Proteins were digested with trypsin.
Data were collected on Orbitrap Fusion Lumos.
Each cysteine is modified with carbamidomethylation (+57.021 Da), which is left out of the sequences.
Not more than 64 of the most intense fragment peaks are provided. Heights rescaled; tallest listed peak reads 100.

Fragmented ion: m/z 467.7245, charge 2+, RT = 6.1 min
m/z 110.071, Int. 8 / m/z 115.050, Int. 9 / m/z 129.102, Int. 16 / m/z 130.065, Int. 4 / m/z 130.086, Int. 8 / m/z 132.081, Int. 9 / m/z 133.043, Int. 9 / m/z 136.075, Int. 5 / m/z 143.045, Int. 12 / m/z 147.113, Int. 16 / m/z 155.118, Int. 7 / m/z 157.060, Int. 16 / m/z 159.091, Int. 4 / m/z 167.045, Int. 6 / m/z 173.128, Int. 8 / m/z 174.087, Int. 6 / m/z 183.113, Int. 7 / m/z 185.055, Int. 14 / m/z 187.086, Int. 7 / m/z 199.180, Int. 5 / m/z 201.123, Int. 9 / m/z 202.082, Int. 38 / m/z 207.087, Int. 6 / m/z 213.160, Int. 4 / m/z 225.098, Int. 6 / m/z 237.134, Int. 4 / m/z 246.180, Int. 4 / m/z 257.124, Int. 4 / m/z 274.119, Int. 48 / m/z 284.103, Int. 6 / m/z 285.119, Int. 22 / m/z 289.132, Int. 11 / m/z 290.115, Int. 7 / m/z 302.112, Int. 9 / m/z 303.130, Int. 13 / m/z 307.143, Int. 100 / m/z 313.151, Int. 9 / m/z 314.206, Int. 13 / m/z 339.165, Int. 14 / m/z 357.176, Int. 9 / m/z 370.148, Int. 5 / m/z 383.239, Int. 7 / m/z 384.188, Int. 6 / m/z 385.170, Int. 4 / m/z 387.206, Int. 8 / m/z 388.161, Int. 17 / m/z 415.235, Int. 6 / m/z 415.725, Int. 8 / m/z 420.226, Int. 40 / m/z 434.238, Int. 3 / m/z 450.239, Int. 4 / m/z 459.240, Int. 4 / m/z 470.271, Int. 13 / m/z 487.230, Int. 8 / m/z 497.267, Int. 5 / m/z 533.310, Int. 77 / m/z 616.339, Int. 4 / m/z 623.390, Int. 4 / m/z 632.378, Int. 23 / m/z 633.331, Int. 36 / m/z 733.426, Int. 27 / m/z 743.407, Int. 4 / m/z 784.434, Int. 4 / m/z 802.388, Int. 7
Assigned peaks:
mz,ion
147.113,y1
246.180,y2
383.239,y3
470.271,y4
633.331,y5
302.112,b2
129.102,y1-H2O
130.086,y1-NH3
802.388,y6-NH3
284.103,b2-H2O
274.119,a2
370.148,internal-YSH-H2O
388.161,internal-YSH
487.230,internal-YSHV
110.071,imm(H)
136.075,imm(Y)
159.091,imm(W)
Putative IDs: {"DWYSHVK": "near certain"}
PTMs: none
Calculated monoisotopic mass: 933.4345 Da
Bond coverage: 5 of 6
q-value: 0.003
Neutral mass: 933.434 Da
Apparently also in the isolation window: SNTVLICK, charge 2, m/z 467.76; its peaks: b2 202.082, b3 303.130, y2 307.143, y3 420.226, y4 533.310, y5 632.378, y6 733.426